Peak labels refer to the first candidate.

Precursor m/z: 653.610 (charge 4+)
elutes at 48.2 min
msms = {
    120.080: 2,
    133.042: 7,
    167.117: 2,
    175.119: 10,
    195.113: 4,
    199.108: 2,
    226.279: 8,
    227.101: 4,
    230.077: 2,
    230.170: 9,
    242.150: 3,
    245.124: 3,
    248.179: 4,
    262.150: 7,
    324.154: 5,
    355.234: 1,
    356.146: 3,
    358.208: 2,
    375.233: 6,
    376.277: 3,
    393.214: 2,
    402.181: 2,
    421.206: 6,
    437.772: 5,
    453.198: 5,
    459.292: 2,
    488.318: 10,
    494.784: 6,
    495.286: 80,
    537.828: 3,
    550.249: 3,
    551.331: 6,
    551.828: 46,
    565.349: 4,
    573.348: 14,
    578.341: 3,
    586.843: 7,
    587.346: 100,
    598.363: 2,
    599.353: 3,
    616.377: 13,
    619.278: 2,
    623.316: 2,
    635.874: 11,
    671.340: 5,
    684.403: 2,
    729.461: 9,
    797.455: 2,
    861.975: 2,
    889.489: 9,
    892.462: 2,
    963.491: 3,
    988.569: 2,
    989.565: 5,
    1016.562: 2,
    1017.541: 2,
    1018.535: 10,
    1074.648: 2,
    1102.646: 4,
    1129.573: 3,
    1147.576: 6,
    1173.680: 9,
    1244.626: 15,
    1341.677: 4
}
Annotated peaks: {"y1 +R": 175.119, "y2 +S": 262.150, "y3 +L": 375.233, "y4 +L": 488.318, "y5 +Q": 616.377, "y6 +L": 729.461, "y7 +C[+57.0215]": 889.489, "y8 +E": 1018.535, "y9 +E": 1147.576, "y10 +P": 1244.626, "y11 +P": 1341.677, "y11(2+)": 671.340, "b4(2+)": 437.772, "b5 +D": 989.565, "b5(2+)": 495.286, "b6 +I": 1102.646, "b6(2+)": 551.828, "b7 +A": 1173.680, "b7(2+)": 587.346, "b8(2+) +P": 635.874, "b9(2+) +P": 684.403, "b11(2+) +PE": 797.455, "b12(2+) +E": 861.975, "y2-NH3": 245.124, "y3-NH3": 358.208, "y5-H2O": 598.363, "y5-NH3": 599.353, "y9-H2O": 1129.573, "b7-H2O(2+)": 578.341, "a6": 1074.648, "int(PP-CO)": 167.117, "int(PP)": 195.113, "int(PE-CO)": 199.108, "int(PE)": 227.101, "int(LQ)": 242.150, "int(PPE)": 324.154, "int(LQL)": 355.234, "int(PEE)": 356.146, "int(C[+57.0215]LQ)": 402.181, "int(PPPE)": 421.206, "int(PPEE)": 453.198, "int(PPPEE)": 550.249, "C(cam) immonium": 133.042, "whole tag": 230.170}
Best candidate: [+229.1629]-ASEK[+229.1629]DIAPPPEEC[+57.0215]LQLLSR
P(correct): 0.99
Chemical formula: C108[13C]8H193N27[15N]2O36S; Cleavages seen: 15 of 18; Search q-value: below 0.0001; Source protein: Nuclear pore complex protein Nup88 (NUP88, Q99567); Location: 549-567; Species: Homo sapiens; Stretches of unproven order: A1-K4

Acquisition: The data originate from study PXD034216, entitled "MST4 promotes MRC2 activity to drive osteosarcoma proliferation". Sampled organism(s): Homo sapiens. The digesting enzyme was trypsin. MS/MS on Orbitrap Fusion, fragmentation by HCD.